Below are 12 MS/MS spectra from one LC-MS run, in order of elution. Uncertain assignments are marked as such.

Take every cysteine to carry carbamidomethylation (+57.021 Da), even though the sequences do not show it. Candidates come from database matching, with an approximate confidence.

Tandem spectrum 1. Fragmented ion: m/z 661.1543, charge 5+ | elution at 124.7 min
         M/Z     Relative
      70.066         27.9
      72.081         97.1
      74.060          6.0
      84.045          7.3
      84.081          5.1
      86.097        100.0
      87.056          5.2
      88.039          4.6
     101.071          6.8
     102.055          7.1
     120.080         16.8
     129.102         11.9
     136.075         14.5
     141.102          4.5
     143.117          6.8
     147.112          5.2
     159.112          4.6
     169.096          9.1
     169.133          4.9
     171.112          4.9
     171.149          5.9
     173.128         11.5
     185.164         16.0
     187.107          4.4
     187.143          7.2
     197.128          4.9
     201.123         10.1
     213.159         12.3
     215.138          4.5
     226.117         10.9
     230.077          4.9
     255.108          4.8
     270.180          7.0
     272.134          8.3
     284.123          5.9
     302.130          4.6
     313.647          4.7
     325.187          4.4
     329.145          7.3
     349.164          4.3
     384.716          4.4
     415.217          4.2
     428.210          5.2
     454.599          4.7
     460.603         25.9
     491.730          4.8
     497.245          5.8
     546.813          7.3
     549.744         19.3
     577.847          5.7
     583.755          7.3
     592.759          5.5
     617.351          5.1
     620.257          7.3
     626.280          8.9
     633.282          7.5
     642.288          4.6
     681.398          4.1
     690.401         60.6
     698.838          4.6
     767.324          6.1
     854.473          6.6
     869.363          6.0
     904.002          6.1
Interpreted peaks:
ion	m/z
y1 +K	147.112
y1(2+)	74.060
y10(2+)	577.847
y12(2+) +PQ	690.401
y12(3+)	460.603
y15(2+) +DNV	854.473
y16(2+) +V	904.002
b2 +DR	272.134
b4 +PQ	497.245
b5 +E	626.280
b5(2+)	313.647
b6(2+) +A	349.164
b8 +DG	869.363
b9(2+) +I	491.730
b11(2+) +DS	592.759
b12(2+) +V	642.288
b13(2+) +I	698.838
y1-H2O	129.102
y12-H2O(2+)	681.398
b2-NH3	255.108
b11-H2O(2+)	583.755
b12-H2O(2+)	633.282
a1	88.039
internal-GI-CO	143.117
internal-SV-CO	159.112
internal-SV-H2O	169.096
internal-VP-CO	169.133
internal-GI	171.112
internal-VI-CO	185.164
internal-SV	187.107
internal-VP	197.128
internal-VI	213.159
internal-PQ	226.117
internal-DN	230.077
internal-VPQ	325.187
internal-QEA	329.145
internal-IDSV	415.217
internal-VVDN	428.210
P immonium	70.066
V immonium	72.081
E-H2O immonium	84.045
K-NH3 immonium	84.081
L/I immonium	86.097
N immonium	87.056
Q immonium	101.071
E immonium	102.055
Best hit: DRPQEADGIDSVIVVDNVPQVGPDRLEKLK, strong, 90%
PTMs: none

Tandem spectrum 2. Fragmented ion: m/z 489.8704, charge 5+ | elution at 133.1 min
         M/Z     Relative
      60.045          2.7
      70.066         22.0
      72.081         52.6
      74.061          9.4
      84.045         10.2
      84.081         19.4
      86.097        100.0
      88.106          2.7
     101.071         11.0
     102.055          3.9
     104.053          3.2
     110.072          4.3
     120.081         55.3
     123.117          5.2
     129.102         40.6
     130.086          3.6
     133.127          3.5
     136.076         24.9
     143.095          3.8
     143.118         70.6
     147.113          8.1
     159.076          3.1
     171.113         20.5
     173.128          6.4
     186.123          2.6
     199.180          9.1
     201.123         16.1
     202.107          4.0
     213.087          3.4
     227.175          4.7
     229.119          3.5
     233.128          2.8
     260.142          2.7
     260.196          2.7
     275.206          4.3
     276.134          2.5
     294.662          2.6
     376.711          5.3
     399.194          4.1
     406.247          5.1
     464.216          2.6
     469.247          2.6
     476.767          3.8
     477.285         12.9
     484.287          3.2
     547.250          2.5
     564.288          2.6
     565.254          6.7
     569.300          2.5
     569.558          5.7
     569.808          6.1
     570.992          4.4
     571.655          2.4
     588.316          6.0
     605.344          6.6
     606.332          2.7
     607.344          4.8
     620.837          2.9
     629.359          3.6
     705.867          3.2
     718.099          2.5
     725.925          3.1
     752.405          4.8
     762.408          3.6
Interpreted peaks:
ion	m/z
y1 +K	147.113
y1(2+)	74.061
y2 +K	275.206
y3 +M	406.247
y4 +A	477.285
y5 +Q	605.344
y6 +F	752.405
y6(2+)	376.711
y8(2+) +SL	476.767
y13(2+)	725.925
y13(3+)	484.287
y15(3+) +PY	570.992
b2 +AV	171.113
y1-H2O	129.102
y1-NH3	130.086
y5-NH3	588.316
y5-NH3(2+)	294.662
a2	143.118
internal-TG	159.076
internal-VT-CO	173.128
internal-GK	186.123
internal-LI-CO	199.180
internal-VT	201.123
internal-DP	213.087
internal-LI	227.175
internal-MK	260.142
internal-FQ	276.134
internal-GYKD	464.216
S immonium	60.045
P immonium	70.066
V immonium	72.081
Q-NH3 immonium	84.045
K-NH3 immonium	84.081
L/I immonium	86.097
Q immonium	101.071
M immonium	104.053
F immonium	120.081
Y immonium	136.076
Best hit: AVTGYKDPYSGKLISLFQAMKK, strong, 90%
PTMs: none

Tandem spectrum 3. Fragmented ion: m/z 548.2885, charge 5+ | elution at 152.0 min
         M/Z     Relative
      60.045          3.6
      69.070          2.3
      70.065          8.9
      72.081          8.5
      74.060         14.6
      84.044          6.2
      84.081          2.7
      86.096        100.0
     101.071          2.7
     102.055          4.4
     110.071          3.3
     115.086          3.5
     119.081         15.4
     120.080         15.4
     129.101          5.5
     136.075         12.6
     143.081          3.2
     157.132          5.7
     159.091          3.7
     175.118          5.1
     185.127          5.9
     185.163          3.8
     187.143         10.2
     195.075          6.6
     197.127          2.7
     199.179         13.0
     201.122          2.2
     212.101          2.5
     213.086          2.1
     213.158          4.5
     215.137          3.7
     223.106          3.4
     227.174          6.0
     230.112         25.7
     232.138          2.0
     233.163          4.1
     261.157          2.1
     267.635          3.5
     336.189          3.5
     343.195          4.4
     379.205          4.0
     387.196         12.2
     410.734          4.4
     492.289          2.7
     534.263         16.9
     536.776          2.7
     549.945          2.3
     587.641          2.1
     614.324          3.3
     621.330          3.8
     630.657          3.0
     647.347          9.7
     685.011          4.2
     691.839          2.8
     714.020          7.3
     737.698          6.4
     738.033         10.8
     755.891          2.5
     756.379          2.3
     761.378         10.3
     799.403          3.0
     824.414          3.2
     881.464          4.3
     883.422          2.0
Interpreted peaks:
ion	m/z
y1 +R	175.118
y2 +G	232.138
y3 +F	379.205
y4 +I	492.289
y5 +E	621.330
y7(2+) +AK	410.734
y9(2+) +HD	536.776
y11(2+) +FY	691.839
y12(2+) +K	755.891
y13(2+) +H	824.414
y13(3+)	549.945
y14(3+) +L	587.641
y15(3+) +E	630.657
y16(3+) +Y	685.011
y17(3+) +S	714.020
y18(3+) +A	737.698
y19(3+) +A	761.378
b2 +TQ	230.112
b3 +I	343.195
b2-H2O	212.101
b2-NH3	213.086
a1	74.060
internal-AA-CO	115.086
internal-AA	143.081
internal-LA-CO	157.132
internal-LA	185.127
internal-IL-CO	199.179
internal-IL	227.174
internal-IF-CO	233.163
internal-IF	261.157
S immonium	60.045
E-H2O immonium	84.044
K-NH3 immonium	84.081
L/I immonium	86.096
Q immonium	101.071
E immonium	102.055
H immonium	110.071
F immonium	120.080
Y immonium	136.075
y18(3+) M+1	738.033
Best hit: TQILAASYELHKFYHDAKEIFGR, very strong, 99%
PTMs: none

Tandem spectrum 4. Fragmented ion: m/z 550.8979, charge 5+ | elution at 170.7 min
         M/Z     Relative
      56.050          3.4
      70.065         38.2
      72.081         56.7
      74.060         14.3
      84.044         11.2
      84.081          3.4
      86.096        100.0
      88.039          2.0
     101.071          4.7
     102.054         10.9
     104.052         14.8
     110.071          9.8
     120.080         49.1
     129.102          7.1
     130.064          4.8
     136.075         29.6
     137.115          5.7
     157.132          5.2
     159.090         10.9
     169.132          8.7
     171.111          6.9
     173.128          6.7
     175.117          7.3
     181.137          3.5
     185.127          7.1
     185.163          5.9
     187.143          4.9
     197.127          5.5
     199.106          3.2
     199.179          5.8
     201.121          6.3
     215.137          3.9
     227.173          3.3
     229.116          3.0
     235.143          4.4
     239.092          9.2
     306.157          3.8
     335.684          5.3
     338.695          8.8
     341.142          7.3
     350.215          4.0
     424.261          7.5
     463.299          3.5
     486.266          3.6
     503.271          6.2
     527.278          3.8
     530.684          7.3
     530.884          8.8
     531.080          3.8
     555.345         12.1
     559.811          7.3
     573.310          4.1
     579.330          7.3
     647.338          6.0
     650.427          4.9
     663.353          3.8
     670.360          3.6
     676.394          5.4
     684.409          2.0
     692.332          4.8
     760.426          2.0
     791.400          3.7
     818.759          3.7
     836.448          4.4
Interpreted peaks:
ion	m/z
y1 +R	175.117
y2 +M	306.157
y5 +EKE	692.332
y6 +V	791.400
y8(2+) +TL	503.271
y9(2+) +L	559.811
y22(5+)	530.684
b2 +TP	199.106
a1	74.060
a2	171.111
internal-PV-CO	169.132
internal-SI-CO	173.128
internal-IT-CO	187.143
internal-PV	197.127
internal-SI	201.121
internal-IT	215.137
internal-VE	229.116
P immonium	70.065
V immonium	72.081
E-H2O immonium	84.044
K-NH3 immonium	84.081
L/I immonium	86.096
E immonium	102.054
M immonium	104.052
H immonium	110.071
W immonium	159.090
y22(5+) M+1	530.884
y22(5+) M+2	531.080
Best hit: TPVSITEHPKINEWLTLVEKEMR, strong, 90%
PTMs: none

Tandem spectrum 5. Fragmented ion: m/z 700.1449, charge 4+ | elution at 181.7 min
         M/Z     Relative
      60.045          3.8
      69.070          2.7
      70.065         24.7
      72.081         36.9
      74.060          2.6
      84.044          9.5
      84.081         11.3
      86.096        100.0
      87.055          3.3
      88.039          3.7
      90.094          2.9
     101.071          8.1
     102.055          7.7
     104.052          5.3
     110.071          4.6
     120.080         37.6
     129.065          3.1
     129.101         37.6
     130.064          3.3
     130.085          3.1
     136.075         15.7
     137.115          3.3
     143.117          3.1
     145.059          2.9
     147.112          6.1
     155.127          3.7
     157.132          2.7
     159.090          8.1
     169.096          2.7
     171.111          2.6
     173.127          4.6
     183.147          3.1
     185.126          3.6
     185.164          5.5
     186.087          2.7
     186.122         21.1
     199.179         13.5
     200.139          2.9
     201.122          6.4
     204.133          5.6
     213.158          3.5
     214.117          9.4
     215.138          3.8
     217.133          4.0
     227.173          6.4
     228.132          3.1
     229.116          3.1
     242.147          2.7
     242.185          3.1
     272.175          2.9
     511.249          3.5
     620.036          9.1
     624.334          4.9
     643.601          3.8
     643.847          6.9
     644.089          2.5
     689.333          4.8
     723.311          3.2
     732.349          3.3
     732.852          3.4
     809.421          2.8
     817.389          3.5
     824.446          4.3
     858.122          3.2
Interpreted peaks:
ion	m/z
y1 +K	147.112
y1(2+)	74.060
y2 +G	204.133
y6	723.311
y22(4+)	643.601
b2 +IL	227.173
y1-H2O	129.101
y1-NH3	130.085
y2-H2O	186.122
a2	199.179
S immonium	60.045
P immonium	70.065
E-H2O immonium	84.044
K-NH3 immonium	84.081
L/I immonium	86.096
N immonium	87.055
D immonium	88.039
Q immonium	101.071
E immonium	102.055
M immonium	104.052
W immonium	159.090
y22(4+) M+1	643.847
Best hit: ILKQAEELNEKLTPLKLIDSWMGK, weak, 60%

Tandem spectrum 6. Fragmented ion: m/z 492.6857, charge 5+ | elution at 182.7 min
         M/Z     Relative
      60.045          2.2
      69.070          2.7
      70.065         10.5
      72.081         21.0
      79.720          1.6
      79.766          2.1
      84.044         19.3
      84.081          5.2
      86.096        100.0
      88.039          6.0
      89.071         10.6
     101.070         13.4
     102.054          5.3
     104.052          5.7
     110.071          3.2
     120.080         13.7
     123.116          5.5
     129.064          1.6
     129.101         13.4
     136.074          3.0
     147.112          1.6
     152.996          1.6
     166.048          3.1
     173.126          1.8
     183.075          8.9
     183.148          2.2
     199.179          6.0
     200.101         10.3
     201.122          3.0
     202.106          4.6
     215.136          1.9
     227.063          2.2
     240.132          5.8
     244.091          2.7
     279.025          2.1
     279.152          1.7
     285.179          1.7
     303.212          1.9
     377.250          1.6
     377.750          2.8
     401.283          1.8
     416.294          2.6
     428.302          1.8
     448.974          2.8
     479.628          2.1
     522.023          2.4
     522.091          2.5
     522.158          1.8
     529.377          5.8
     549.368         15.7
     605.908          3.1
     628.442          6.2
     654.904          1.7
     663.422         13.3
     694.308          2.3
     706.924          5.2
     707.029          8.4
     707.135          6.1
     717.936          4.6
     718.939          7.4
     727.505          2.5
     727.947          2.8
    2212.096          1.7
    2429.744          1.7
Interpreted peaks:
ion	m/z
y1 +K	147.112
y2 +R	303.212
y3 +L	416.294
y4 +I	529.377
y5 +V	628.442
y6 +V	727.505
y7(2+) +K	428.302
y9(2+) +IE	549.368
y10(2+) +L	605.908
y11(2+) +D	663.422
b2 +AQ	200.101
y1-H2O	129.101
y11-NH3(2+)	654.904
y12-NH3(2+)	718.939
b2-NH3	183.075
internal-LS-CO	173.126
internal-LS	201.122
internal-QD	244.091
S immonium	60.045
P immonium	70.065
V immonium	72.081
E-H2O immonium	84.044
K-NH3 immonium	84.081
L/I immonium	86.096
D immonium	88.039
Q immonium	101.070
E immonium	102.054
H immonium	110.071
Best hit: AQDGSHPLSLQDLIEKVVILRK, strong, 90%
PTMs: none

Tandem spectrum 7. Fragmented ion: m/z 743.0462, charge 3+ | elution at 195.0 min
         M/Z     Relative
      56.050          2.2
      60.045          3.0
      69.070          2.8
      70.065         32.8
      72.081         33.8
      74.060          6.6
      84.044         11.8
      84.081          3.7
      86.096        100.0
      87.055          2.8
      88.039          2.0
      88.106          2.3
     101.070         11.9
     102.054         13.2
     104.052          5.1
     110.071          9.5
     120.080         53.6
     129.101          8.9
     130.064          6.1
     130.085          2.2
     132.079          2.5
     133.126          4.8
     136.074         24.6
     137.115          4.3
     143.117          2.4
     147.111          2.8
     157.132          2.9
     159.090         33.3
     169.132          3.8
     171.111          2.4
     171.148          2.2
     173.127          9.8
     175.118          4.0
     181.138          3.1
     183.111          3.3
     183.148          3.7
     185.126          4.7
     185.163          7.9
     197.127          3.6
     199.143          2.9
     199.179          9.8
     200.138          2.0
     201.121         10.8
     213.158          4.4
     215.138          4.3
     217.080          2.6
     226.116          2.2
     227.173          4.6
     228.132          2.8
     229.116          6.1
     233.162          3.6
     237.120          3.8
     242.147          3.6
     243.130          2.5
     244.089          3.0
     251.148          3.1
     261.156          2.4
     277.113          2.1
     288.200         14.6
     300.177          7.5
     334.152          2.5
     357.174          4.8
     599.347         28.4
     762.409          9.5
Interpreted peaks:
ion	m/z
y1 +R	175.118
y2 +L	288.200
y5 +PVD	599.347
y5(2+)	300.177
y6 +Y	762.409
b2 +LD	229.116
b3 +Q	357.174
a2	201.121
internal-PV-CO	169.132
internal-PV	197.127
internal-QL	242.147
internal-DQ	244.089
internal-FW	334.152
P immonium	70.065
V immonium	72.081
E-H2O immonium	84.044
K-NH3 immonium	84.081
L/I immonium	86.096
D immonium	88.039
Q immonium	101.070
E immonium	102.054
F immonium	120.080
Y immonium	136.074
W immonium	159.090
Best hit: LDQLKQEFEFWYPVDLR at M+1, strong, 90%
PTMs: none

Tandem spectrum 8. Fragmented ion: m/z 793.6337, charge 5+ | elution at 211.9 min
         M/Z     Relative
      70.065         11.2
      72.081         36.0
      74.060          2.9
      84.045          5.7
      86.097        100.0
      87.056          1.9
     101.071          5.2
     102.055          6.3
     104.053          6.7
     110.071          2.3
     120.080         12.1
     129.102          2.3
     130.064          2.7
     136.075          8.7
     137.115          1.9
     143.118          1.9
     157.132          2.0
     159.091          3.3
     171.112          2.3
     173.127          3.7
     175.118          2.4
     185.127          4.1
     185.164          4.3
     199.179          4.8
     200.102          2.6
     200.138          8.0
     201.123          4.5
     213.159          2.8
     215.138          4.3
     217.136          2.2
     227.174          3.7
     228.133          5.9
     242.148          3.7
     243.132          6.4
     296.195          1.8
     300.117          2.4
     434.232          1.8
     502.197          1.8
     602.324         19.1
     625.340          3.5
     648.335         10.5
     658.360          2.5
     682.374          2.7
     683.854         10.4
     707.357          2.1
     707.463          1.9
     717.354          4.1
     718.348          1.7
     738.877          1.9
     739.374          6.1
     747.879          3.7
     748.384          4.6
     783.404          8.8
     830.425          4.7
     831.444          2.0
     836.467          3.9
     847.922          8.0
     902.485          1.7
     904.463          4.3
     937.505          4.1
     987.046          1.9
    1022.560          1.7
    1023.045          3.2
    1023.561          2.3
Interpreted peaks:
ion	m/z
y1 +R	175.118
y4 +TSA	434.232
y6 +PA	602.324
y7 +D	717.354
y8 +I	830.425
y13(2+)	648.335
y14(2+) +A	683.854
y15(2+) +Q	747.879
y16(2+) +A	783.404
y17(2+) +E	847.922
y18(2+) +L	904.463
b2 +LS	201.123
b15(2+)	836.467
b17(2+) +MA	937.505
b17(3+)	625.340
b18(2+) +V	987.046
b18(3+)	658.360
b19(2+) +A	1022.560
y15-H2O(2+)	738.877
y15-NH3(2+)	739.374
b3-H2O	296.195
a2	173.127
internal-AV-CO	143.118
internal-AL-CO	157.132
internal-AV	171.112
internal-AL	185.127
internal-LL-CO	199.179
internal-AQ	200.102
internal-LE-CO	215.138
internal-LL	227.174
internal-AVA	242.148
internal-LE	243.132
internal-PSD	300.117
internal-PSDMA	502.197
P immonium	70.065
V immonium	72.081
T immonium	74.060
E-H2O immonium	84.045
L/I immonium	86.097
N immonium	87.056
Q immonium	101.071
E immonium	102.055
M immonium	104.053
H immonium	110.071
Y immonium	136.075
y15(2+) M+1	748.384
Best hit: LSIYNALKKDLLPSDMAVALLEAQAGTGHIIDPATSAR, strong, 90%
PTMs: none

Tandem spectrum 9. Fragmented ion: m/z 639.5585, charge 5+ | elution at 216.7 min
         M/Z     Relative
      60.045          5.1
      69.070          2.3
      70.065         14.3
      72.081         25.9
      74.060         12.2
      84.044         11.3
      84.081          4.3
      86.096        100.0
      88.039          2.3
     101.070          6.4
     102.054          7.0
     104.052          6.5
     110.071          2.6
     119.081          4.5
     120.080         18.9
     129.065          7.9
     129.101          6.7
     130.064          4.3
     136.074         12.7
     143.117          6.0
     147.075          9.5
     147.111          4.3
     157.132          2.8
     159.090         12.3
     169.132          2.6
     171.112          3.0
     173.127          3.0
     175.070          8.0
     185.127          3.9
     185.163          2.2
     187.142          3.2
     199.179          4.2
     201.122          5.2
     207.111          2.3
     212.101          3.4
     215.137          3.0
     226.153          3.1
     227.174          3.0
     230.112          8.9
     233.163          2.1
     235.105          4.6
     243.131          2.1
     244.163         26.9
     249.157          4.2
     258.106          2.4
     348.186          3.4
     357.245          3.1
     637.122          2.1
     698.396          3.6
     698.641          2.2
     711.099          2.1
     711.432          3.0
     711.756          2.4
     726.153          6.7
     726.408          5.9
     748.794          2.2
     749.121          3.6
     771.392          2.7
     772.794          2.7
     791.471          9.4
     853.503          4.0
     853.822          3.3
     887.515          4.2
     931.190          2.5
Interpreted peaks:
ion	m/z
y1 +K	147.111
y1(2+)	74.060
y2 +P	244.163
y3 +I	357.245
y18(3+)	711.099
y19(3+) +L	748.794
y21(3+) +GA	791.471
y22(3+) +W	853.503
b2 +SS	175.070
y1-H2O	129.101
y2-H2O	226.153
b3-H2O	258.106
a1	60.045
a2	147.075
internal-GA	129.065
internal-AL-CO	157.132
internal-LS-CO	173.127
internal-AL	185.127
internal-IL-CO	199.179
internal-LS	201.122
internal-TQ-H2O	212.101
internal-EI-CO	215.137
internal-IL	227.174
internal-TQ	230.112
internal-EI	243.131
P immonium	70.065
E-H2O immonium	84.044
K-NH3 immonium	84.081
L/I immonium	86.096
D immonium	88.039
Q immonium	101.070
E immonium	102.054
M immonium	104.052
H immonium	110.071
F immonium	120.080
W immonium	159.090
y18(3+) M+1	711.432
Best hit: SSTQMTWGALFRHEILSRDPLLLAIIPK, strong, 90%
PTMs: none

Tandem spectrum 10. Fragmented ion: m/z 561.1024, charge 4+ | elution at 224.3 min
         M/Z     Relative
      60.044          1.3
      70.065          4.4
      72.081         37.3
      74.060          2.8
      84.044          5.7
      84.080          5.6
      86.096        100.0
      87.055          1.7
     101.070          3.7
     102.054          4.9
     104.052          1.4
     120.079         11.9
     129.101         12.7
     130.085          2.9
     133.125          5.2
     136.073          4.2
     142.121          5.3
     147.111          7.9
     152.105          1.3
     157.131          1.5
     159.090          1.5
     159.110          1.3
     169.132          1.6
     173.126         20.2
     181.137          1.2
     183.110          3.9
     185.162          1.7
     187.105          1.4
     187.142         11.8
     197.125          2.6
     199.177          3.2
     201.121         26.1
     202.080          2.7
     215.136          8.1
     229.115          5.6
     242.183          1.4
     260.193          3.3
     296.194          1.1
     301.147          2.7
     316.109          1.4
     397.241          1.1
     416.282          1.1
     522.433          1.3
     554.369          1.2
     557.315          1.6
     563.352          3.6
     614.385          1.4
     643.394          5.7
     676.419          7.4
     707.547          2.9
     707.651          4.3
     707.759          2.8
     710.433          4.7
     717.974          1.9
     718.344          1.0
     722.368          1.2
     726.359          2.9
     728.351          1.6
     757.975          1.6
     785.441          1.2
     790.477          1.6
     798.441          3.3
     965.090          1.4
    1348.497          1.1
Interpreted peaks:
ion	m/z
y1 +K	147.111
y1(2+)	74.060
y2 +I	260.193
y4 +GV	416.282
y5 +F	563.352
y7 +NI	790.477
y13(2+)	757.975
y16(3+) +NVL	614.385
y17(3+) +S	643.394
y18(3+) +V	676.419
b2 +LT	215.136
y1-H2O	129.101
y1-NH3	130.085
y2-H2O	242.183
b2-H2O	197.125
b3-H2O	296.194
a2	187.142
internal-VS-CO	159.110
internal-TV-CO	173.126
internal-TV-H2O	183.110
internal-VS	187.105
internal-TV	201.121
internal-SN	202.080
internal-VSN	301.147
S immonium	60.044
V immonium	72.081
E-H2O immonium	84.044
K-NH3 immonium	84.080
L/I immonium	86.096
N immonium	87.055
E immonium	102.054
F immonium	120.079
Best hit: LTVSNVLKEIKILNIFGVIK, strong, 90%
PTMs: none

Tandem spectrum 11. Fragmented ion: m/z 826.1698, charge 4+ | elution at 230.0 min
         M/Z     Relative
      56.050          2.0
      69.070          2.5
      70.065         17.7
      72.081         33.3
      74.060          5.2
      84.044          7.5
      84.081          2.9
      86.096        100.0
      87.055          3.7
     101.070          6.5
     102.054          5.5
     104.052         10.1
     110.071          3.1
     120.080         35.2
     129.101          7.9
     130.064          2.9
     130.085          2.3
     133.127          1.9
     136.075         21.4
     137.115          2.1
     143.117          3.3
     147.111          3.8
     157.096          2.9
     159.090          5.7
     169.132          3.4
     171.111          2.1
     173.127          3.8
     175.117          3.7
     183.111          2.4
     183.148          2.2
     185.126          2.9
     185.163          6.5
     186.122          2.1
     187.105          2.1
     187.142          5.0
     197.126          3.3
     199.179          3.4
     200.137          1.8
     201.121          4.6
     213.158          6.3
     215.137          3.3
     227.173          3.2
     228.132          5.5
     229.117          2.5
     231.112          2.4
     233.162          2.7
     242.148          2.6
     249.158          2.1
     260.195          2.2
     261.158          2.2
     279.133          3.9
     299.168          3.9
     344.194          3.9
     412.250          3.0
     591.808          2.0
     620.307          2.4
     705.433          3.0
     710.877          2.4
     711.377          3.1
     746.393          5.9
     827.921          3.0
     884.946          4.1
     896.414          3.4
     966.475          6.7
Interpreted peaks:
ion	m/z
y1 +R	175.117
y11(2+)	710.877
y12(2+) +A	746.393
y13(2+) +Y	827.921
y14(2+) +N	884.946
y15(2+) +Y	966.475
b3(2+) +STK	159.090
b8	896.414
b3-H2O	299.168
b11-H2O(2+)	620.307
internal-VI-CO	185.163
internal-SV	187.105
internal-TL-CO	187.142
internal-TL-H2O	197.126
internal-LL-CO	199.179
internal-VI	213.158
internal-TL	215.137
internal-LL	227.173
internal-IF-CO	233.162
internal-IF	261.158
V immonium	72.081
T immonium	74.060
E-H2O immonium	84.044
K-NH3 immonium	84.081
L/I immonium	86.096
N immonium	87.055
Q immonium	101.070
E immonium	102.054
M immonium	104.052
F immonium	120.080
Y immonium	136.075
y11(2+) M+1	711.377
Best hit: STKFMDSVIFTLYNYASNQREEYLLLR, strong, 90%
PTMs: none

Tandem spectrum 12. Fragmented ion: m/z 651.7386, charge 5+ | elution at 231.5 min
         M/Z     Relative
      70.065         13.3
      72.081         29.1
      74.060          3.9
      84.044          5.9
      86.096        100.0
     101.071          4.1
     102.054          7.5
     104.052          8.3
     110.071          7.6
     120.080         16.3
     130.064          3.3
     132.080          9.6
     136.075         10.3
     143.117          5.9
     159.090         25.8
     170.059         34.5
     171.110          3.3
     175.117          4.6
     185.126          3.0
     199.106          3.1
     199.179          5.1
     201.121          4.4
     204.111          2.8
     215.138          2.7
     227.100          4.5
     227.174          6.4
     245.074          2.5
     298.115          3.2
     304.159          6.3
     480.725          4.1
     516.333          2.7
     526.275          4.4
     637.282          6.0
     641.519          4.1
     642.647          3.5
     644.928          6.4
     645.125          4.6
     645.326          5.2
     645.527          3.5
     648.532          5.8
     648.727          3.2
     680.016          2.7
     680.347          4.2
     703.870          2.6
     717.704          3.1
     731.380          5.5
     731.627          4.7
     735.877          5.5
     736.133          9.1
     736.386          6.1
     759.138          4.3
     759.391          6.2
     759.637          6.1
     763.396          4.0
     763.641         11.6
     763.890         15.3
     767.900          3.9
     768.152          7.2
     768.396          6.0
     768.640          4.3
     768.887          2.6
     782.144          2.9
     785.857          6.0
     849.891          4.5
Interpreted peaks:
ion	m/z
y1 +R	175.117
y2 +E	304.159
y8(2+)	480.725
y12(2+)	785.857
y13(2+) +Q	849.891
y16(3+) +LLL	680.016
y17(3+) +L	717.704
b2-NH3	298.115
internal-LL-CO	199.179
internal-LL	227.174
V immonium	72.081
T immonium	74.060
E-H2O immonium	84.044
L/I immonium	86.096
Q immonium	101.071
E immonium	102.054
M immonium	104.052
H immonium	110.071
F immonium	120.080
Y immonium	136.075
W immonium	159.090
y16(3+) M+1	680.347
Best hit: WQEYRELVLLLLQWMRHHTAAFEER, strong, 90%
PTMs: none

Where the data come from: Source species: Homo sapiens. Recorded for this sample: strain: U2OS; material: cells; method: SILAC labelling, Q Exactive. The peptides come from proteins digested with trypsin. Dissociation method: HCD.